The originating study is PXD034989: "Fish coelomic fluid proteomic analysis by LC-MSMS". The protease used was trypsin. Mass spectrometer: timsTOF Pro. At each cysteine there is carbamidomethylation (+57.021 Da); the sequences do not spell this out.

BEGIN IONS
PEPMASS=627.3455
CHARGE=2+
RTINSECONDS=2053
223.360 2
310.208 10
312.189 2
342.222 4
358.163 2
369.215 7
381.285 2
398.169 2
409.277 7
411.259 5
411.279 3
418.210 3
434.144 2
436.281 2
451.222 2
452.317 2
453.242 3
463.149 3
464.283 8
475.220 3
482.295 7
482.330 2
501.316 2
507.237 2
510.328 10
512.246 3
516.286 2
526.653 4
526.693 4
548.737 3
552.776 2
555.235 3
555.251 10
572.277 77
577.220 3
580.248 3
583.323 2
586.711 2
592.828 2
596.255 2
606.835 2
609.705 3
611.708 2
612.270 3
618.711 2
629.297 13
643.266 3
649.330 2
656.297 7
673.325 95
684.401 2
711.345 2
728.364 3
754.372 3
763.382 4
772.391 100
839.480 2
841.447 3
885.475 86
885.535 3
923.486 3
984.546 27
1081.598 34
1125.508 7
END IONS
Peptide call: ATPVLVTPGGGER - 0.99
PTMs: none; Molecular formula: C54H92N16O18; Matched intensity: 78%; Bond coverage: 8 of 12; Stretches of unproven order: A1-T2, G10-R13
What each peak is: [(369.215, "b(4)+"), (398.169, "internal PGGGE"), (409.277, "internal PVLV"), (411.259, "internal TPVL"), (418.210, "y(4)+"), (464.283, "b(5)-H2O+"), (475.220, "y(5)+"), (482.295, "b(5)+"), (510.328, "internal PVLVT"), (555.251, "y(6)-NH3+"), (572.277, "y(6)+"), (583.323, "y(12)-NH3++"), (656.297, "y(7)-NH3+"), (673.325, "y(7)+"), (754.372, "y(8)-H2O+"), (772.391, "y(8)+"), (885.475, "y(9)+"), (984.546, "y(10)+"), (1081.598, "y(11)+")]